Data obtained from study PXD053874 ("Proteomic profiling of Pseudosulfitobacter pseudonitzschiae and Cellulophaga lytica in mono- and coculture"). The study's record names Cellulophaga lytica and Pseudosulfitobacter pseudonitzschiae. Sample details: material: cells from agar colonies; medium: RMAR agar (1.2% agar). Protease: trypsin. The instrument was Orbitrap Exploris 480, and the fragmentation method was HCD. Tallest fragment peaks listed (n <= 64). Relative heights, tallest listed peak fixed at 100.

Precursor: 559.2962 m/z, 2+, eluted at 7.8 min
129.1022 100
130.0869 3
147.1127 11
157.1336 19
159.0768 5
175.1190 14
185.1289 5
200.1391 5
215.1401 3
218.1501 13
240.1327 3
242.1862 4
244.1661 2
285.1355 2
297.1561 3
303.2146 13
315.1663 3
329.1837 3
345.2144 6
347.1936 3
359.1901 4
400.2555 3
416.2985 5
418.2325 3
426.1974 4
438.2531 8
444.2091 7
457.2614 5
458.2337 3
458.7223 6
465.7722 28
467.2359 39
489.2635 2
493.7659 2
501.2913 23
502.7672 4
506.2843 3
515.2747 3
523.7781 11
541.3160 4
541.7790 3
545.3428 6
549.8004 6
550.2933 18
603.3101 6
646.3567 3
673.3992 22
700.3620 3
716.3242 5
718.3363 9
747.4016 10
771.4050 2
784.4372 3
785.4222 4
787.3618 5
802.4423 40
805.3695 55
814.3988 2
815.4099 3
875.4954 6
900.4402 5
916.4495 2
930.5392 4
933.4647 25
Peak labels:
129.1022  y1-H2O
130.0869  y1-NH3
147.1127  y1
157.1336  a2
185.1289  b2
200.1391  y2-H2O
218.1501  y2
242.1862  internal LK
315.1663  b6²⁺
329.1837  y3-H2O
347.1936  y3
400.2555  b4
418.2325  y4
458.2337  y9-H2O²⁺
458.7223  y9-NH3²⁺
467.2359  y9²⁺
489.2635  y5
523.7781  y10²⁺
550.2933  parent-H2O²⁺
603.3101  y6
700.3620  b7
718.3363  y7
771.4050  b8
787.3618  y8-H2O
805.3695  y8
900.4402  b9
933.4647  y9
Likeliest peptide: ALKSDNAAEAK, almost certain, 99%
Chemical formula: C46H80N14O18
Calculated mass: 1116.5775 Da
Mass error: +0.3 ppm
Bond coverage: 10 of 10
Source protein: Tetratricopeptide TPR_1 repeat-containing protein (Celly_2415, F0RHG6)
Position in protein: 31-41
Neutral mass: 1116.578 Da
Residues the ladder does not order: none